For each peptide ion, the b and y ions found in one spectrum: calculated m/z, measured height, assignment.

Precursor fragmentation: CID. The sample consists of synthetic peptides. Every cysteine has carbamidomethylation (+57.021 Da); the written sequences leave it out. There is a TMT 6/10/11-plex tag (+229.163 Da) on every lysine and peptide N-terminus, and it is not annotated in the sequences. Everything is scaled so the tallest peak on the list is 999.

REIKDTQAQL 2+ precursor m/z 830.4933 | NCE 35
<pre>
(386.2713 50) = b1
(515.3139 100) = b2
(550.8450 999) = b5^2+
(560.3038 50) = y5
(601.3689 30) = b6^2+
(628.3979 30) = b3
(665.3982 270) = b7^2+
(700.9167 310) = b8^2+
(764.9460 969) = b9^2+
(985.6559 30) = b4
(1032.5887 40) = y7
(1100.6829 230) = b5
(1145.6727 60) = y8
(1201.7305 10) = b6
(1274.7153 40) = y9
(1329.7891 20) = b7
(1400.8262 30) = b8
</pre>

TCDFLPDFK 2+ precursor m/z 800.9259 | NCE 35
<pre>
(331.2179 40) = b1
(376.2757 70) = y1
(491.2485 30) = b2
(523.3442 999) = y2
(606.2755 699) = b3
(638.3711 20) = y3
(735.4238 529) = y4
(753.3439 210) = b4
(848.5079 100) = y5
(866.4280 450) = b5
(963.4807 10) = b6
(995.5764 430) = y6
(1078.5077 759) = b7
(1110.6033 30) = y7
(1225.5760 40) = b8
(1270.6339 50) = y8
</pre>

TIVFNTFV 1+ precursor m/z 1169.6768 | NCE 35
<pre>
(331.2179 40) = b1
(444.3019 240) = b2
(543.3704 619) = b3
(627.3137 10) = y5
(690.4388 589) = b4
(726.3821 10) = y6
(804.4817 629) = b5
(839.4662 40) = y7
(905.5294 999) = b6
(1052.5978 929) = b7
</pre>